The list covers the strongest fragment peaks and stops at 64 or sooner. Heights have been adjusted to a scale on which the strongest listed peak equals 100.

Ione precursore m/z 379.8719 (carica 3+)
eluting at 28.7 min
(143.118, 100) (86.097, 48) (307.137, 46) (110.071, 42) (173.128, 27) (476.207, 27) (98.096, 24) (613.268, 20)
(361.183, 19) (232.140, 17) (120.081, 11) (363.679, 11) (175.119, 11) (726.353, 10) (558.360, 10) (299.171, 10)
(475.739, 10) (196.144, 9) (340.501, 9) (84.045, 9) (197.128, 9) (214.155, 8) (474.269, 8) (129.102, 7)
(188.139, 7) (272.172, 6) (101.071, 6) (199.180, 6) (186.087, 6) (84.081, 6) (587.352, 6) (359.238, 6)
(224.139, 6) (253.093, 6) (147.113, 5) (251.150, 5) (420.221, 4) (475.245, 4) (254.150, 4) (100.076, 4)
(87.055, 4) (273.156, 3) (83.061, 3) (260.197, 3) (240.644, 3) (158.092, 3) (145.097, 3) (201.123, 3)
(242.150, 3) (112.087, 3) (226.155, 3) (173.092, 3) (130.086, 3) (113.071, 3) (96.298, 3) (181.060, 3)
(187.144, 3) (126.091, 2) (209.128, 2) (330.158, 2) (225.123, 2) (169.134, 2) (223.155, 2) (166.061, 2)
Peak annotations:
y1 175.119
y2 232.140
y3 361.183
y4 476.207
y5 613.268
y5++ 307.137
y6 726.353
y6++ 363.679
y7++ 420.221
b2 299.171
y1-NH3 158.092
y8-H2O++ 475.245
y8-NH3++ 475.739
a1 143.118
internal QL-CO 214.155
internal LH-CO 223.155
internal QL 242.150
internal LH 251.150
internal HD 253.093
Imm-E-H2O 84.045
Imm-L/I 86.097
Imm-Q 101.071
Imm-H 110.071
Imm-R-NH3 112.087
Assignment: [+57.0215]-LQLLHDEGR
Probability correct: 0.75

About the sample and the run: Organism(s): Escherichia coli. The proteins underwent trypsin digestion. The instrument was Q Exactive, and the fragmentation method was HCD.